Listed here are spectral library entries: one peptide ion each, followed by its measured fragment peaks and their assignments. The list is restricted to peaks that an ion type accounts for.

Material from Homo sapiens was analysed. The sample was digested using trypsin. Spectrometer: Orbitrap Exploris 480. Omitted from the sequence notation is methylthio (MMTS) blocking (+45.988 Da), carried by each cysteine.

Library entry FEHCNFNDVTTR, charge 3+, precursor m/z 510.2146
110.07 [23%] (imm(H))
120.08 [90%] (imm(F))
158.09 [6%] (y1-17)
175.12 [24%] (y1)
203.10 [6%] (int TT)
262.12 [3%] (int NF)
267.11 [5%] (int EH)
276.17 [17%] (y2)
377.21 [100%] (y3)
396.17 [3%] (b3-18)
414.18 [16%] (b3)
476.28 [32%] (y4)
563.17 [10%] (b4)
591.31 [43%] (y5)
677.22 [26%] (b5)
705.35 [14%] (y6)
824.28 [15%] (b6)
Estimated confidence: 0.99

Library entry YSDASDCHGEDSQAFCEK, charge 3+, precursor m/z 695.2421
110.07 [7%] (imm(H))
120.08 [7%] (imm(F))
130.09 [4%] (y1-17)
136.08 [100%] (imm(Y))
159.08 [2%] (int AS)
203.07 [3%] (int SD)
223.11 [21%] (a2)
251.10 [7%] (b2)
258.14 [4%] (y2-18)
274.10 [3%] (int SDA)
276.16 [4%] (y2)
348.12 [2%] (b3-18)
366.13 [3%] (b3)
425.15 [10%] (y3)
572.22 [7%] (y4)
643.26 [6%] (y5)
648.76 [7%] (y11^2)
723.25 [6%] (y12^2)
780.77 [3%] (y13^2)
824.28 [8%] (y14^2)
858.35 [5%] (y7)
859.80 [12%] (y15^2)
908.31 [3%] (y16-18^2)
917.31 [13%] (y16^2)
951.83 [5%] (y17-18^2)
960.83 [19%] (y17^2)
973.37 [4%] (y8)
1102.41 [3%] (y9)
1159.44 [18%] (y10)
1296.50 [4%] (y11)
Estimated confidence: 0.99